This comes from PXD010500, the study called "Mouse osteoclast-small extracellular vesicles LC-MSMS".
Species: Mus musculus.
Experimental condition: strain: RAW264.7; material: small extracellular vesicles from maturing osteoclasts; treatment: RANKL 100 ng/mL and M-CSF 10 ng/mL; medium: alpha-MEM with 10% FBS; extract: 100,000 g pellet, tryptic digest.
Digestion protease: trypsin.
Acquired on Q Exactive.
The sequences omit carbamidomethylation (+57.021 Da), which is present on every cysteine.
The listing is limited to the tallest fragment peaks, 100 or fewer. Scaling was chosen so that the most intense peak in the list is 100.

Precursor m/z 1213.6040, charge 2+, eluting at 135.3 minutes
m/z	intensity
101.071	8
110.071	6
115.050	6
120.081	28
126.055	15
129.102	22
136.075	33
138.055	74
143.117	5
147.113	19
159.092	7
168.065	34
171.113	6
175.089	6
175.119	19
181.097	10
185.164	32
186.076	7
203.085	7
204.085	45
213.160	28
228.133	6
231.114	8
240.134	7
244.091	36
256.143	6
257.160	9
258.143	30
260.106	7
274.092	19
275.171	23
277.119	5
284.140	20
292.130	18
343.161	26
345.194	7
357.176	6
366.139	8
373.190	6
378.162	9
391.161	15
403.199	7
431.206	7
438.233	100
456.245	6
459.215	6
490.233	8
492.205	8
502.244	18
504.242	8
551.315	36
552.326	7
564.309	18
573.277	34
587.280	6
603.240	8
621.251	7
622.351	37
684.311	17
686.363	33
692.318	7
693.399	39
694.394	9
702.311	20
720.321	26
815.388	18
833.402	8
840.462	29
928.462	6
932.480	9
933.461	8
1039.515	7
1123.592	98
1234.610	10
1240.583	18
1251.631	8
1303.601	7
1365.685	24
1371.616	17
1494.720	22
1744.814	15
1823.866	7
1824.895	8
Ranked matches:
#1 IVGGEFTEVENQPWFAAIYQK, 0.99
Modifications: none
Formula: C114H164N26O33
Monoisotopic mass: 2425.1954 Da
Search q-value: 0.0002
Precursor neutral mass: 2425.193 Da
Order not fixed by the main ion series: I1-V2, G3-E5, T7-E8, P13-W14
Fragment ions:
101.071	imm Q
115.050	internal-GG
120.081	imm F
129.102	y1-H2O
136.075	imm Y
147.113	y1
159.092	imm W
185.164	a2
213.160	b2
244.091	internal-EN
256.143	internal-PW-CO
257.160	y2-H2O
258.143	y2-NH3
275.171	y2
277.119	internal-EF
284.140	internal-PW
292.130	internal-YQ
343.161	internal-VEN
378.162	internal-EFT
391.161	internal-GGEF
431.206	internal-PWF
438.233	y3
456.245	b5
502.244	internal-PWFA
551.315	y4
573.277	internal-PWFAA
622.351	y5
686.363	b7-H2O
693.399	y6
815.388	b8-H2O
833.402	b8
840.462	y7
932.480	b9
1123.592	y9
1234.610	y10-NH3
1251.631	y10
1303.601	b12
1365.685	y11
1494.720	y12
1823.866	y15